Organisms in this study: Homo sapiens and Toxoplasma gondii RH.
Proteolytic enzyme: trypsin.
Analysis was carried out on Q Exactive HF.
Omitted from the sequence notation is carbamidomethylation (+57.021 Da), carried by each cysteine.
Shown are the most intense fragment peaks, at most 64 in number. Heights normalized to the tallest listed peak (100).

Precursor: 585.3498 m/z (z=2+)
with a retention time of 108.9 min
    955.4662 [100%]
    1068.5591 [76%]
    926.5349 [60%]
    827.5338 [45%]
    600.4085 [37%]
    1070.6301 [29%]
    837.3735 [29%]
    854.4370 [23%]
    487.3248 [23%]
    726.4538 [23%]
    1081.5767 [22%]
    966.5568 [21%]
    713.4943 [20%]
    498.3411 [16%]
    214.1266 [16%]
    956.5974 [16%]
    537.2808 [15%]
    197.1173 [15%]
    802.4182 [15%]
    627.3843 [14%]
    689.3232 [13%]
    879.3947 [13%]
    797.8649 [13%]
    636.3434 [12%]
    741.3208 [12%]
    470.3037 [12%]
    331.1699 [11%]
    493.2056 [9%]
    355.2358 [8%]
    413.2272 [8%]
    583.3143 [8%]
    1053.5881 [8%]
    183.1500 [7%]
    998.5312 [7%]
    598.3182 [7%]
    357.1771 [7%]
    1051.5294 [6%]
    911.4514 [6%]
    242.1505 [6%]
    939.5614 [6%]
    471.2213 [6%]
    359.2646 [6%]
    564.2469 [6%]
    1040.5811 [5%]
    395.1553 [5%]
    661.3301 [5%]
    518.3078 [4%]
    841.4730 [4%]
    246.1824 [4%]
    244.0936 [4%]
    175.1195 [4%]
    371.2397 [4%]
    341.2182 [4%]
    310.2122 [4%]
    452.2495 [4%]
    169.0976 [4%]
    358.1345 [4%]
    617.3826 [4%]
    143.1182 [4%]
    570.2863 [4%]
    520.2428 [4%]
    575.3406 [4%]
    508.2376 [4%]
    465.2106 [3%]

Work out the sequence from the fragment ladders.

The precursor has m/z 585.3498 and charge 2+, which gives a neutral mass of 1168.685 Da.

y fragments, read from the C-terminus, starting with one water and one proton (19.018):
y2 246.1824: +227.1646 = a mass that would fit K + V
y3 359.2646: +113.0822 = L/I
y4 487.3248: +128.0602 = Q
y5 600.4085: +113.0837 = L/I
y6 713.4943: +113.0858 = L/I
y7 827.5338: +114.0395 = N
y9 1070.6301: +243.0963 = a mass that would fit D + Q, or E + N, or G + W
Whole peptide (MH+) minus the last y ion: 99.06 = V

Partial sequence: V<gap 243.0963>NLLQL<gap 227.1646>. L = Leu or Ile.

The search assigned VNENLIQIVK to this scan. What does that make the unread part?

243.0963 = NE (calculated 243.086)
227.1646 = VK (calculated 227.163)
The peptide's calculated mass is 1168.682 Da.

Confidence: 0.99
What each peak is: 246.1824 -> y2, 341.2182 -> internal NLI, 355.2358 -> internal LIQ, 357.1771 -> internal ENL, 358.1345 -> internal NEN, 359.2646 -> y3, 470.3037 -> y4-NH3, 471.2213 -> internal NENL, 487.3248 -> y4, 570.2863 -> b5, 600.4085 -> y5, 713.4943 -> y6, 827.5338 -> y7, 939.5614 -> y8-NH3, 1053.5881 -> y9-NH3, 1070.6301 -> y9